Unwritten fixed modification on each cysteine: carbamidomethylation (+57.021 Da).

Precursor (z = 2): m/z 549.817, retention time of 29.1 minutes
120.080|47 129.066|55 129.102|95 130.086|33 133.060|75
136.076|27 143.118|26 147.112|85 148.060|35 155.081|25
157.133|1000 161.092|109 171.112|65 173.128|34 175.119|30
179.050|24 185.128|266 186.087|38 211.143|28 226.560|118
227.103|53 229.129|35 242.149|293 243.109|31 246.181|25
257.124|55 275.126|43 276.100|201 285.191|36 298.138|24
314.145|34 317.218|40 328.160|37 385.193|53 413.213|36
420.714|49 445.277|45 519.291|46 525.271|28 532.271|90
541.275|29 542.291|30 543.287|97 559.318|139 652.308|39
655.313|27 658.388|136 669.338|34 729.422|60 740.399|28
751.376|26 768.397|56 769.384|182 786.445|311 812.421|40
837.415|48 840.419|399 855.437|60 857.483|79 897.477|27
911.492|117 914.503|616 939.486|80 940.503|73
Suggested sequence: AIGAGAVNQAVK, confident, 99%
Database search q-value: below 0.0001
Neutral mass: 1097.619 Da
Stretches of unproven order: A1-I2
Fragment ions:
129.066  int. GA
129.102  y1-18
130.086  y1-17
143.118  int. IG-28
147.112  y1
157.133  a2
171.112  int. IG
185.128  b2
186.087  int. GAG
242.149  b3
243.109  int. NQ
246.181  y2
257.124  int. GAGA
314.145  int. NQA
317.218  y3
413.213  int. AVNQ
445.277  y4
542.291  y5-17
559.318  y5
658.388  y6
729.422  y7
786.445  y8
857.483  y9
897.477  y10-17
914.503  y10

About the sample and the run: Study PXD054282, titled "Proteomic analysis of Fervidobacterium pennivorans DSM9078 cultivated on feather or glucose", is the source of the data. Organism: Fervidobacterium pennivorans DSM 9078. Recorded for this sample: strain: DSM 9078; genome: CP003260. enzyme=trypsin. The mass spectrometer used for acquisition was Orbitrap Exploris 480.